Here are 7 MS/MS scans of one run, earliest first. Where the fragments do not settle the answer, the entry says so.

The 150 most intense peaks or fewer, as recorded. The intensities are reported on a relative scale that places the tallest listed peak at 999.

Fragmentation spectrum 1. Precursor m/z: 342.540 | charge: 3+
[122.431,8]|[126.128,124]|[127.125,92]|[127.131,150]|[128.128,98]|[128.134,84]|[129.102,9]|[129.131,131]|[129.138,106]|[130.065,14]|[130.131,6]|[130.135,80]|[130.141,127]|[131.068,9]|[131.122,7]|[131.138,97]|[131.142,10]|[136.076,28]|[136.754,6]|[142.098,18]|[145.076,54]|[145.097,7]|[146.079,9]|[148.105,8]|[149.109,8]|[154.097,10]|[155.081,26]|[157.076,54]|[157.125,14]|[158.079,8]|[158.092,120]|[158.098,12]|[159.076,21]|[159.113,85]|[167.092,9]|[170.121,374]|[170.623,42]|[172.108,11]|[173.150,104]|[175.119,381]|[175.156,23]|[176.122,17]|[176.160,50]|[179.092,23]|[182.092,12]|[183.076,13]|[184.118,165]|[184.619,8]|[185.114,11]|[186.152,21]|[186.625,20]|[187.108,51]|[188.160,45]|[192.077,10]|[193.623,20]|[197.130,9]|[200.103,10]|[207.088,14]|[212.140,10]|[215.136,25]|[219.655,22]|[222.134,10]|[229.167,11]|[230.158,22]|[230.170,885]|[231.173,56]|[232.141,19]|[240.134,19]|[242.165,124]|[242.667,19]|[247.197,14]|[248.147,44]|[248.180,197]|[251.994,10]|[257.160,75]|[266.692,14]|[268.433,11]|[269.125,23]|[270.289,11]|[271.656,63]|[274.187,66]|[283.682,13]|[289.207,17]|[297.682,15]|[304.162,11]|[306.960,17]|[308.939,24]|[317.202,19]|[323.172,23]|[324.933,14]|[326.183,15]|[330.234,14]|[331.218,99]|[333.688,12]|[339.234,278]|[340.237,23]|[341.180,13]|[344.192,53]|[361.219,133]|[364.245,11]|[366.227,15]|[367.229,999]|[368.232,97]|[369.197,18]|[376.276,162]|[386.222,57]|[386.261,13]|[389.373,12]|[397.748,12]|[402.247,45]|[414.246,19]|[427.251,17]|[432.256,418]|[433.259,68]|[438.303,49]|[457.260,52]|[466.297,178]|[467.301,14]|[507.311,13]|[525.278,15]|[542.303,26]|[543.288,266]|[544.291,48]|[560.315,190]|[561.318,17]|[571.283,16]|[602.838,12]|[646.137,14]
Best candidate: (+229.16)-HVQVTGR [25%]
Explained peaks:
126.128,tag reporter
127.125,tag reporter
127.131,tag reporter
128.128,tag reporter
128.134,tag reporter
129.131,tag reporter
129.138,tag reporter
130.131,tag reporter
130.135,tag reporter
130.141,tag reporter
131.138,tag reporter
131.142,tag reporter
158.092,y1-17
159.076,TG internal
175.119,y1
176.122,y1 13C
184.118,b1^2
184.619,b1^2 13C
230.170,whole tag
231.173,whole tag 13C
232.141,y2
271.656,y5-18^2
297.682,b3^2
339.234,a1
340.237,a1 13C
367.229,b1
368.232,b1 13C
414.246,y4-18
432.256,y4
433.259,y4 13C
438.303,a2
466.297,b2
467.301,b2 13C
542.303,y5-18
543.288,y5-17
544.291,y5-17 13C
560.315,y5
561.318,y5 13C

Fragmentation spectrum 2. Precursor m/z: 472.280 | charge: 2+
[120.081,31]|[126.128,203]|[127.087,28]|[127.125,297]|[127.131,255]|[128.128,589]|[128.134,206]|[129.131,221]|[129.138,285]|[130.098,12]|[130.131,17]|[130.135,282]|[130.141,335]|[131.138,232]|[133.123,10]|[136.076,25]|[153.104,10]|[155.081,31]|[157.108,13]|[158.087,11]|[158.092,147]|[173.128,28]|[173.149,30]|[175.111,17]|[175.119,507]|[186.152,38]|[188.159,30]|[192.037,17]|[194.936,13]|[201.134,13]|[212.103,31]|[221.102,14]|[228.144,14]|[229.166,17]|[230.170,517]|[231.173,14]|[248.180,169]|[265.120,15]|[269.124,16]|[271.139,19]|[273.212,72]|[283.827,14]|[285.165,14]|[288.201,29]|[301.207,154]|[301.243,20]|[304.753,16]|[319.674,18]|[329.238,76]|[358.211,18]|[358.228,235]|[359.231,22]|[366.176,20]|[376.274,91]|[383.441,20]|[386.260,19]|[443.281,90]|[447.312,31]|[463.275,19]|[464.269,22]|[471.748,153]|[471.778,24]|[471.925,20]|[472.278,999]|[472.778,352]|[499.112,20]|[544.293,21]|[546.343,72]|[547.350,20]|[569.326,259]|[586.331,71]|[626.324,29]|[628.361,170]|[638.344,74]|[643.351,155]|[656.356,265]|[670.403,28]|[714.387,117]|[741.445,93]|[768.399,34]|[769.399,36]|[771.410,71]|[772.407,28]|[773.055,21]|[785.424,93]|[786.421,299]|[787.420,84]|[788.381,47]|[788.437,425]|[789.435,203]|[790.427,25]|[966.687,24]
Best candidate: (+229.16)-AGPNSLR [50%]
Explained peaks:
126.128,tag reporter
127.125,tag reporter
127.131,tag reporter
128.128,tag reporter
128.134,tag reporter
129.131,tag reporter
129.138,tag reporter
130.131,tag reporter
130.135,tag reporter
130.141,tag reporter
131.138,tag reporter
157.108,y1-18
158.092,y1-17
175.119,y1
230.170,whole tag
231.173,whole tag 13C
269.124,GPN internal
273.212,a1
288.201,y2
301.207,b1
358.211,y3-17
358.228,b2
359.231,b2 13C
463.275,parent-18^2
472.278,parent^2
472.778,parent^2 13C
569.326,b4
586.331,y5
626.324,y6-17
628.361,a5
638.344,b5-18
643.351,y6
656.356,b5

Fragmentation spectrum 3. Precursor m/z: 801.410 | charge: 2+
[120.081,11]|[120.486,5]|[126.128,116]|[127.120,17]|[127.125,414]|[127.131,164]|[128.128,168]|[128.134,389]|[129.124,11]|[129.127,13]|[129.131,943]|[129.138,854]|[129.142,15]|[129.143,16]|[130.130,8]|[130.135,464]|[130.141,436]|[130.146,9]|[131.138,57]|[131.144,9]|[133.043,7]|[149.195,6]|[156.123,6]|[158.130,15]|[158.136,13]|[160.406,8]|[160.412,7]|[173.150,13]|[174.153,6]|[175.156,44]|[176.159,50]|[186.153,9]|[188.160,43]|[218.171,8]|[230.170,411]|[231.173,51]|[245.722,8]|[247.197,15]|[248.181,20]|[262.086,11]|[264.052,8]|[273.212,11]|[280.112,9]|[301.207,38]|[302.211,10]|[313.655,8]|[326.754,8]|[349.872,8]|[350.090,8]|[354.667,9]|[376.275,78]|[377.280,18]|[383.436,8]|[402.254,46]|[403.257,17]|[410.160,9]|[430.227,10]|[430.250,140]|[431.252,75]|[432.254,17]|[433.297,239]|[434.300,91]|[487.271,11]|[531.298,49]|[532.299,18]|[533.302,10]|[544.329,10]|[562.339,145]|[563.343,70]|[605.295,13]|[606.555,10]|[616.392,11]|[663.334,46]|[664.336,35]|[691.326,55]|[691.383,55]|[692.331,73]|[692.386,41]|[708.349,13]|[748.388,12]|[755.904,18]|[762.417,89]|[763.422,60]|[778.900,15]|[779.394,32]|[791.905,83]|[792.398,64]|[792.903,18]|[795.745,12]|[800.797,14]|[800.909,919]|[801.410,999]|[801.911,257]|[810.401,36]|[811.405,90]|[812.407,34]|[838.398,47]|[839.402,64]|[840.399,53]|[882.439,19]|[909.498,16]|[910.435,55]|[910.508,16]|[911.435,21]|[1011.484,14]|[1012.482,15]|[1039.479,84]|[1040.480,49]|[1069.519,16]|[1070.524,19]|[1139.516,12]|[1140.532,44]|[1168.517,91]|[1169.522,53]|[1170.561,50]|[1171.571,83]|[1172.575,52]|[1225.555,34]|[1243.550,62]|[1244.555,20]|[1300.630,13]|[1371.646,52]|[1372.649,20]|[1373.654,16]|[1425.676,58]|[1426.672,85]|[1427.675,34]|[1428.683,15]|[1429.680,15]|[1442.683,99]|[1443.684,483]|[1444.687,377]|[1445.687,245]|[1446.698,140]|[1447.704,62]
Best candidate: no reliable match

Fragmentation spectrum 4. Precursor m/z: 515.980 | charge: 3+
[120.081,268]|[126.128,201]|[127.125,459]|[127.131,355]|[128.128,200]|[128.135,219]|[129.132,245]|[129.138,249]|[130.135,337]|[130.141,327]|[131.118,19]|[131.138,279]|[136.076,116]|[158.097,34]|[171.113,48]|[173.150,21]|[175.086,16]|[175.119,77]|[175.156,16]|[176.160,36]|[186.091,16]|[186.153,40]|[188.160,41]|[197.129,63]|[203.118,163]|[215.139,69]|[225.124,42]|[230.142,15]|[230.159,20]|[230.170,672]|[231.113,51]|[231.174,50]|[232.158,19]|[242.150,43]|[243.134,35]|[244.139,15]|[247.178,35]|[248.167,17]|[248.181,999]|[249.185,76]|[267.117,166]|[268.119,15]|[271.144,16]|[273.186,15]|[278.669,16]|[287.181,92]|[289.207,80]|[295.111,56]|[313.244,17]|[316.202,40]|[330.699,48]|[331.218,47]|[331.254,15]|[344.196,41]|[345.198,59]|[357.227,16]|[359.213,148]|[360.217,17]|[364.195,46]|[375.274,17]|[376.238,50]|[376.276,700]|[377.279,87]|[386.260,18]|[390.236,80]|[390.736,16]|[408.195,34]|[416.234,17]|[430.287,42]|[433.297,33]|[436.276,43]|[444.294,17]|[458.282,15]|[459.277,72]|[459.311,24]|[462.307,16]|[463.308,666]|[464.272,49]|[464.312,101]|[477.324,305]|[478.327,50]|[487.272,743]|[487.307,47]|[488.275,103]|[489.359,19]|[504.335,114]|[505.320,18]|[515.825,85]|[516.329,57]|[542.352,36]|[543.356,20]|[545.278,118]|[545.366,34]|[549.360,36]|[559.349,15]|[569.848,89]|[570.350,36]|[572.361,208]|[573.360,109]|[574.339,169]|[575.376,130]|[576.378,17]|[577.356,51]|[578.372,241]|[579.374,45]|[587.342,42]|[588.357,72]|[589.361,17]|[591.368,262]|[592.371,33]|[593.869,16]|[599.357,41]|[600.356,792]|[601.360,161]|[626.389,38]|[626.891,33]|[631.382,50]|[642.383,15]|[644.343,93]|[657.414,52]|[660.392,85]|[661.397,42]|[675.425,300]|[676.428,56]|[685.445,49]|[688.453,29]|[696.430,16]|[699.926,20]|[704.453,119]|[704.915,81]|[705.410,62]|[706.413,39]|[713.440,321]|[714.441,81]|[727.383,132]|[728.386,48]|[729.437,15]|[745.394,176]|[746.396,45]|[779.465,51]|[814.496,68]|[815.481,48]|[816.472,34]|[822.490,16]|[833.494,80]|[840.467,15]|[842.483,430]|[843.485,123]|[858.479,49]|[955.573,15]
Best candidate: (+229.16)-EQIIELQSK(+229.16) [99%]
Taxon: Homo sapiens
Explained peaks:
126.128,tag reporter
127.125,tag reporter
127.131,tag reporter
128.128,tag reporter
128.135,tag reporter
129.132,tag reporter
129.138,tag reporter
130.135,tag reporter
130.141,tag reporter
131.138,tag reporter
215.139,IE-28 internal
225.124,IE-18 internal
230.170,whole tag
231.174,whole tag 13C
232.158,y2^2
242.150,QI internal
243.134,IE internal
287.181,y3-18^2
331.218,a1
359.213,b1
360.217,b1 13C
376.276,y1
377.279,y1 13C
459.277,a2
463.308,y2
464.312,y2 13C
487.272,b2
488.275,b2 13C
572.361,a3
573.360,y3-18
574.339,y3-17
591.368,y3
592.371,y3 13C
600.356,b3
601.360,b3 13C
685.445,a4
704.453,y4
713.440,b4
714.441,b4 13C
815.481,y5-18
816.472,y5-17
833.494,y5
842.483,b5
843.485,b5 13C
955.573,b6

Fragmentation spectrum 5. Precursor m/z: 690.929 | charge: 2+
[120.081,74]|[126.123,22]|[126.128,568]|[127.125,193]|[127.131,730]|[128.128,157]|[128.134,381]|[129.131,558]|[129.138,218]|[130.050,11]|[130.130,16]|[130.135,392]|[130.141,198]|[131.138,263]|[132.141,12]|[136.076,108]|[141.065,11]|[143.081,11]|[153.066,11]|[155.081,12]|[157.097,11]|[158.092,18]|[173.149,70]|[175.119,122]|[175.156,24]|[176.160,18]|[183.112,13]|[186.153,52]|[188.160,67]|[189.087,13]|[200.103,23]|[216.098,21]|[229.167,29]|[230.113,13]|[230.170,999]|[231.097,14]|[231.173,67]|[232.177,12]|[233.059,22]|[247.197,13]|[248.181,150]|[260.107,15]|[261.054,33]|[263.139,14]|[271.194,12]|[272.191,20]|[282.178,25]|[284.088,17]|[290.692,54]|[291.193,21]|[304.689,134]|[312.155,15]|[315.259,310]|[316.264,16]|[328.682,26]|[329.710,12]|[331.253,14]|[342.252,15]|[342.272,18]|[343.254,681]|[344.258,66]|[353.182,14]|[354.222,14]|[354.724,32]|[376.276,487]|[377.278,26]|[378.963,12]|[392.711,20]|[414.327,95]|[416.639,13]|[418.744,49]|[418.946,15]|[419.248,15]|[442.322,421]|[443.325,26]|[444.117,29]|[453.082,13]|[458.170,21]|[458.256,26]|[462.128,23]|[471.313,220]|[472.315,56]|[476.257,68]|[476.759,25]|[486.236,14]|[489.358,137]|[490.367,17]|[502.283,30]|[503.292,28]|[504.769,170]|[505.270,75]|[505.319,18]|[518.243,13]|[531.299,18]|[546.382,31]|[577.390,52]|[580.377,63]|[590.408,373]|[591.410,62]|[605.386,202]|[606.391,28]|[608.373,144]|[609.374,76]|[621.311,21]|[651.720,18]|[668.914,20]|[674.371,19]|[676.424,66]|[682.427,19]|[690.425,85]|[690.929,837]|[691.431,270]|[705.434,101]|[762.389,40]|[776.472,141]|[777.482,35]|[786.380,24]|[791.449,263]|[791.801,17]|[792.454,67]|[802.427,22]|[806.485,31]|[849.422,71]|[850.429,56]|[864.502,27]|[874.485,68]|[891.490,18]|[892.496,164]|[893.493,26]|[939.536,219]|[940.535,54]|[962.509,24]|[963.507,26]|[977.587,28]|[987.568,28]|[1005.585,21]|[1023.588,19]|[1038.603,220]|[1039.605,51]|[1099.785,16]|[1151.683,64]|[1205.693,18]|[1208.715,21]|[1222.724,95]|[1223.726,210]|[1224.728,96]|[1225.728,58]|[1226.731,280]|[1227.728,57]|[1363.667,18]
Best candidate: (+229.16)-LVYADTIK(+229.16) [99%]
Taxon: Homo sapiens
Explained peaks:
126.123,tag reporter
126.128,tag reporter
127.125,tag reporter
127.131,tag reporter
128.128,tag reporter
128.134,tag reporter
129.131,tag reporter
129.138,tag reporter
130.130,tag reporter
130.135,tag reporter
130.141,tag reporter
131.138,tag reporter
132.141,tag reporter 13C
136.076,imm(Y)
230.170,whole tag
231.173,whole tag 13C
232.177,whole tag 13C2
263.139,VY internal
315.259,a1
316.264,a1 13C
343.254,b1
344.258,b1 13C
376.276,y1
377.278,y1 13C
414.327,a2
442.322,b2
443.325,b2 13C
489.358,y2
577.390,a3
590.408,y3
591.410,y3 13C
605.386,b3
606.391,b3 13C
676.424,b4
690.929,parent^2
691.431,parent^2 13C
705.434,y4
776.472,y5
791.449,b5
792.454,b5 13C
864.502,a6
874.485,b6-18
892.496,b6
893.493,b6 13C
939.536,y6
940.535,y6 13C
977.587,a7
987.568,b7-18
1005.585,b7
1038.603,y7
1039.605,y7 13C

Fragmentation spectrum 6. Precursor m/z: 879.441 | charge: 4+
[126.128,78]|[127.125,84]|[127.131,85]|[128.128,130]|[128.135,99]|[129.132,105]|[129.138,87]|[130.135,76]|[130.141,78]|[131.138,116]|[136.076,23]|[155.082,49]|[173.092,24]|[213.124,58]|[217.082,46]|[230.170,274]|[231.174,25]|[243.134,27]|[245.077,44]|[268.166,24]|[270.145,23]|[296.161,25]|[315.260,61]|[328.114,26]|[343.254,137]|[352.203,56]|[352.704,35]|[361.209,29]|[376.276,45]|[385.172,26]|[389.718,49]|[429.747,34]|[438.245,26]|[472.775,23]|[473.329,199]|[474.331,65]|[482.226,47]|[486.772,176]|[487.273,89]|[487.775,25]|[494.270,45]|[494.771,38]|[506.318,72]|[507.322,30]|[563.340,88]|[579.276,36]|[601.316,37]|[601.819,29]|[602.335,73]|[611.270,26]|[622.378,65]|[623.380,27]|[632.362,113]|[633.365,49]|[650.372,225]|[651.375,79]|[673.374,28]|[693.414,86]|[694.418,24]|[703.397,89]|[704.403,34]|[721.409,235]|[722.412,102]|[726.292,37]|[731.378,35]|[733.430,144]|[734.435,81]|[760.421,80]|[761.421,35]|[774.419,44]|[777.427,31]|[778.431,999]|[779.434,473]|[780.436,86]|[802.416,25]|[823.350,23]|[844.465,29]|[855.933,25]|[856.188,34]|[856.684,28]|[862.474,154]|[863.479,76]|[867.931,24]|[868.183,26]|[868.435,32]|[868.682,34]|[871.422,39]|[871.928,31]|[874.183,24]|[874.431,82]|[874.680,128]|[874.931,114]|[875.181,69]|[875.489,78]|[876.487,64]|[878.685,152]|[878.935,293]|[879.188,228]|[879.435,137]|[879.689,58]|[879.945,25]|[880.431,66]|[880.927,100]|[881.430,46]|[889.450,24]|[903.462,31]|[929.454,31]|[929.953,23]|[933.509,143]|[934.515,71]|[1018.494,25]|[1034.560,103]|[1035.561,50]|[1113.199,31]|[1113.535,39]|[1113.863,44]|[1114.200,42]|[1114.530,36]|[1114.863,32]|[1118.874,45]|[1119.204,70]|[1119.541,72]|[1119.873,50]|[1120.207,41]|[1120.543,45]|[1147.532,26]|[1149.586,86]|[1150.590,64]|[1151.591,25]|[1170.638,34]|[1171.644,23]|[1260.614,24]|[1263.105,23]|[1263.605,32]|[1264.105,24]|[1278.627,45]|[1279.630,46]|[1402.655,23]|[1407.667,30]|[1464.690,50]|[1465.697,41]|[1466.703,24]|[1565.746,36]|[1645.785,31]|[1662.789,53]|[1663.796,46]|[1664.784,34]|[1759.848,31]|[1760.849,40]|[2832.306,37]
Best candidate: unknown

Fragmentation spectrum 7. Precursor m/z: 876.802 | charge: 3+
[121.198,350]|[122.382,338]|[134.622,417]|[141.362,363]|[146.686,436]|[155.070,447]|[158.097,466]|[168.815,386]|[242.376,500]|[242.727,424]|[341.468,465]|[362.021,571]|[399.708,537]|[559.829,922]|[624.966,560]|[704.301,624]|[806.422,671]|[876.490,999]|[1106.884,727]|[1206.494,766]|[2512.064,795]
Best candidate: no peptide assigned

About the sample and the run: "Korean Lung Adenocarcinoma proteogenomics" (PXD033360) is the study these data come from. Sample source (organism): Homo sapiens. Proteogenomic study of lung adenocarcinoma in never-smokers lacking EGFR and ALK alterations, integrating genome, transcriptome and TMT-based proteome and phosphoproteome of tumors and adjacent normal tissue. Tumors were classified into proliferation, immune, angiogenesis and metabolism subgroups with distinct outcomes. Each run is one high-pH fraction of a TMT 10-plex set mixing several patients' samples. The sample: material: lung tissue; clinical group: never-smoker lung adenocarcinoma without EGFR or ALK alteration; extract: tryptic peptides, high-pH reversed-phase fraction, global proteome; fraction: 10. Digestion was done with trypsin. Note that the data were acquired on Q Exactive with HCD fragmentation.